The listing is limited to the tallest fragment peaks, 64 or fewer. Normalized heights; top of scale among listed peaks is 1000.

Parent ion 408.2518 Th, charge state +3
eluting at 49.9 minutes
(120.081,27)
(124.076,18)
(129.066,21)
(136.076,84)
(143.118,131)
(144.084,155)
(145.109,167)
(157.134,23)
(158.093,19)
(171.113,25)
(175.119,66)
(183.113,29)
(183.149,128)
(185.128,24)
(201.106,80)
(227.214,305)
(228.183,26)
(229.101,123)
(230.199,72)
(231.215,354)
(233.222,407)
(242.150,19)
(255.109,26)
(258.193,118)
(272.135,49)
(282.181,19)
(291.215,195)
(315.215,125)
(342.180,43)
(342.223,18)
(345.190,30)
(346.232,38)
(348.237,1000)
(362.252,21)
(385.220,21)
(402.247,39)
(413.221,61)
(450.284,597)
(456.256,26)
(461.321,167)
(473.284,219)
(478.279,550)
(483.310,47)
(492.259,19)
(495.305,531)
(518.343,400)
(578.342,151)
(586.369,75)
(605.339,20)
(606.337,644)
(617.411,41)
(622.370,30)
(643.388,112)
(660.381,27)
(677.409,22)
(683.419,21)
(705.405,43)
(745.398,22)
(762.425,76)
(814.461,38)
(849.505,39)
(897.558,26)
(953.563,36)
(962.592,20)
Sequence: (itraq4)-LGYQVGIGK(itraq4)
Certainty: 99%
Calculated monoisotopic mass: 1221.7325 Da
Precursor mass error: +0.9 ppm
Intensity explained: 58%
Backbone bonds with an ion: 8 of 8
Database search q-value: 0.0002
Precursor neutral mass: 1221.734 Da
Residues the ladder does not order: none
Peak annotations:
(120.081,27) [?]
(124.076,18) [?]
(129.066,21) [?]
(136.076,84) [imm. Y]
(143.118,131) [internal GI-CO]
(144.084,155) [?]
(145.109,167) [cleaved tag]
(157.134,23) [?]
(158.093,19) [?]
(171.113,25) [internal GI]
(175.119,66) [?]
(183.113,29) [?]
(183.149,128) [?]
(185.128,24) [?]
(201.106,80) [?]
(227.214,305) [?]
(228.183,26) [?]
(229.101,123) [?]
(230.199,72) [a1]
(231.215,354) [?]
(233.222,407) [?]
(242.150,19) [?]
(255.109,26) [?]
(258.193,118) [b1]
(272.135,49) [?]
(282.181,19) [?]
(291.215,195) [y1]
(315.215,125) [b2]
(342.180,43) [?]
(342.223,18) [?]
(345.190,30) [?]
(346.232,38) [?]
(348.237,1000) [y2]
(362.252,21) [?]
(385.220,21) [?]
(402.247,39) [precursor-H2O 3+]
(413.221,61) [?]
(450.284,597) [a3]
(456.256,26) [?]
(461.321,167) [y3]
(473.284,219) [?]
(478.279,550) [b3]
(483.310,47) [?]
(492.259,19) [?]
(495.305,531) [?]
(518.343,400) [y4]
(578.342,151) [a4]
(586.369,75) [?]
(605.339,20) [?]
(606.337,644) [b4]
(617.411,41) [y5]
(622.370,30) [?]
(643.388,112) [?]
(660.381,27) [?]
(677.409,22) [a5]
(683.419,21) [?]
(705.405,43) [b5]
(745.398,22) [b6-NH3]
(762.425,76) [b6]
(814.461,38) [?]
(849.505,39) [?]
(897.558,26) [?]
(953.563,36) [?]
(962.592,20) [?]

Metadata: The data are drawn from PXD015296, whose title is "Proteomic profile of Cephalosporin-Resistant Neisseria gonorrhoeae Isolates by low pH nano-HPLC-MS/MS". Sample: Neisseria gonorrhoeae. Conditions of this sample: material: cells; medium: GC agar; time: 20 h growth; extract: whole-cell lysate, tryptic peptides; itraq channels: reference strain ATCC 49226 (114) and three cephalosporin-resistant clinical isolates (115, 116, 117). Peptides were generated by digestion with trypsin. The spectra were recorded on Q Exactive.